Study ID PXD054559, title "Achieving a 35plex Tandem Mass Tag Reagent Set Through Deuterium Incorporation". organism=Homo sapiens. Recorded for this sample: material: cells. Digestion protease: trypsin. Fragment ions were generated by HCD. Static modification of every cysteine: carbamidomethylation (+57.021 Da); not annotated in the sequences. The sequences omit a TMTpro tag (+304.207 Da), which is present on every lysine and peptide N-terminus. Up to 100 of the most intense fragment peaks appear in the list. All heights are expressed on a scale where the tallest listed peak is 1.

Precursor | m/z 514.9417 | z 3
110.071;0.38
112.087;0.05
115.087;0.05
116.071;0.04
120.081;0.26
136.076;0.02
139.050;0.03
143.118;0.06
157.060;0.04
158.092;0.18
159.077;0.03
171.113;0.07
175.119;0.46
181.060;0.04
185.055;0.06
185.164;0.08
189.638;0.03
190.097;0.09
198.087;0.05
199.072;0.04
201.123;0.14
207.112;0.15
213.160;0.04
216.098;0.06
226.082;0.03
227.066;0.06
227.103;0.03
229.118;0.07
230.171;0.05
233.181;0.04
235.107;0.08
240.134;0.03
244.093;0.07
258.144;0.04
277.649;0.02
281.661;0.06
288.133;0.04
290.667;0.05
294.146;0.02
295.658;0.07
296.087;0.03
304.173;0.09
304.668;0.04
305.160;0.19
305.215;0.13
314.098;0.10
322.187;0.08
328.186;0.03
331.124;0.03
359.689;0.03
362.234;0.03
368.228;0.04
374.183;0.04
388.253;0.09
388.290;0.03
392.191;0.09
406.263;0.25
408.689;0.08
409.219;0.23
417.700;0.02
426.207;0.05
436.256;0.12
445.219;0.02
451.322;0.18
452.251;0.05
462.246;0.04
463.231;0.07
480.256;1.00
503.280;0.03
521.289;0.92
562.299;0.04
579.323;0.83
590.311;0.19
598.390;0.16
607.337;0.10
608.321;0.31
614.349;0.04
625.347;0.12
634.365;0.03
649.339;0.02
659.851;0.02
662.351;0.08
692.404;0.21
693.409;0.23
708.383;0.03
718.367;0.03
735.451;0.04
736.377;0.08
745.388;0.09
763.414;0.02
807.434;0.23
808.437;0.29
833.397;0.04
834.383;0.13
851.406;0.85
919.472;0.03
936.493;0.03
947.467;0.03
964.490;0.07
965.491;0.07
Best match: TDSQDLVASFR 99%
Mods: only the fixed ones | Chemical formula: C60[13C]7H108N16[15N]2O23 | Calculated monoisotopic mass: 1541.8010 Da | Precursor mass error: +1.5 ppm | Share of listed intensity explained: 69% | Bond coverage: 10 of 10 | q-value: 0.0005 | Protein match: Retinoblastoma-binding protein 5 (RBBP5, Q15291) | Residues: 180-190 | Observed mass: 1541.803 Da
Annotation: y1 +R (175.12) | y2 +F (322.19) | y3 +S (409.22) | y4 +A (480.26) | y5 +V (579.32) | y6 +L (692.40) | y7 +D (807.43) | b1 +T (406.26) | b2 +D (521.29) | b3 +S (608.32) | b4 +Q (736.38) | b5 +D (851.41) | b6 +L (964.49) | y1-17 (158.09) | y2-17 (305.16) | y3-17 (392.19) | y4-18 (462.25) | y4-17 (463.23) | y5-17 (562.30) | b2-18 (503.28) | b3-18 (590.31) | b4-18 (718.37) | b5-18 (833.40) | b5-17 (834.38) | b6-17 (947.47) | a4 (708.38) | a6 (936.49) | internal VA-28 (143.12) | internal AS (159.08) | internal VA (171.11) | internal LV-28 (185.16) | internal SQ-18 (198.09) | internal DL-28 (201.12) | internal SF-28 (207.11) | internal LV (213.16) | internal SQ (216.10) | internal DL (229.12) | internal SF (235.11) | internal VAS-18 (240.13) | internal QD (244.09) | internal VAS (258.14) | internal DLV (328.19) | internal DSQ (331.12) | R-17 immonium (112.09) | F immonium (120.08) | intact tag (305.22) | b6 iso1 (965.49)